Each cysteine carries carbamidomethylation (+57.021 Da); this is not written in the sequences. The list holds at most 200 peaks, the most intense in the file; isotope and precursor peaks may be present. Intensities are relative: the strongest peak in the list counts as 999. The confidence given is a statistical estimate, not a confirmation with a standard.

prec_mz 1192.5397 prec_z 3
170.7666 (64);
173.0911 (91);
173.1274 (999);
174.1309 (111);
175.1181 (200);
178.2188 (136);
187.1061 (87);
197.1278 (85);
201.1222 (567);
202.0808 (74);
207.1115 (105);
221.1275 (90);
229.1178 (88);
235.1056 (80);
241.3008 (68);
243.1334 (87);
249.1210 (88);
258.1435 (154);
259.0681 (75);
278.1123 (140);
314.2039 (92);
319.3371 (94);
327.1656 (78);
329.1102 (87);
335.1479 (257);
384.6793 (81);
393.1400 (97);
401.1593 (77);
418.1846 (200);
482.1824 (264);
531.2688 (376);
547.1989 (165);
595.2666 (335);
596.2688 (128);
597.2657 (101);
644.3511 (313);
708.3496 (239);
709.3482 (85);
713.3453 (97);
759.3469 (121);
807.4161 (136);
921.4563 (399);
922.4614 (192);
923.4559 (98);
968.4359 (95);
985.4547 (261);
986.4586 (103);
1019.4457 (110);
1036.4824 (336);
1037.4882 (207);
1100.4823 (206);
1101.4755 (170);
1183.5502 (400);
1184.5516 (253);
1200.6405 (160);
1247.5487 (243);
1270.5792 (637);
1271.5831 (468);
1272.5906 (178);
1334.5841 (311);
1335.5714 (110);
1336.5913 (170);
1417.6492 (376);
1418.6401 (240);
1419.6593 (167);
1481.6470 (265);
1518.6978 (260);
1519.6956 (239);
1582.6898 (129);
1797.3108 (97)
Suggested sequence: SILGSSDAEVKIEYNDSNATFSFDNYILM(+15.99)CR - 90%
Calculated mass: 3574.6232 Da
Precursor mass error: -7.3 ppm
Explained intensity: 82%
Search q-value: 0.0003
Source protein: Beta sliding clamp (Fjoh_2720, A5FGC6)
Species: Flavobacterium johnsoniae
Residues the ladder does not order: S1-I2, G4-I12, E13-A19, N25-Y26
Fragment assignments: 175.12 is y1; 335.15 is y2; 482.18 is y3; 595.27 is y4; 708.35 is y5; 985.45 is y7; 1100.48 is y8; 1247.55 is y9; 1334.58 is y10; 1481.65 is y11; 1582.69 is y12; 201.12 is b2; 314.20 is b3; 1200.64 is b12; 418.18 is y3-CH4SO; 531.27 is y4-CH4SO; 644.35 is y5-CH4SO; 807.42 is y6-CH4SO; 921.46 is y7-CH4SO; 968.44 is y7-NH3; 1036.48 is y8-CH4SO; 1183.55 is y9-CH4SO; 1270.58 is y10-CH4SO; 1417.65 is y11-CH4SO; 1518.70 is y12-CH4SO; 713.35 is b8-H2O; 173.13 is a2; 173.09 is int. AT; 202.08 is int. SN; 207.11 is int. FS-CO; 221.13 is int. TF-CO; 229.12 is int. EV; 235.11 is int. FS; 243.13 is int. IE; 249.12 is int. TF; 258.14 is int. LGS; 278.11 is int. YN; 393.14 is int. YND; 174.13 is a2 iso1; 596.27 is y4 iso1; 709.35 is y5 iso1; 922.46 is y7-CH4SO iso1; 986.46 is y7 iso1; 1037.49 is y8-CH4SO iso1; 1184.55 is y9-CH4SO iso1; 1271.58 is y10-CH4SO iso1; 1272.59 is y10-CH4SO iso2; 1519.70 is y12-CH4SO iso1

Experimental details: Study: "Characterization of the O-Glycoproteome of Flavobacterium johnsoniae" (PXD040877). Source organism: Flavobacterium johnsoniae UW101. Experimental condition: strain: UW101; material: soluble fraction; extract: SDS-PAGE gel bands, trypsin digest. Proteolysis was carried out with trypsin. Data acquired on Orbitrap Fusion Lumos.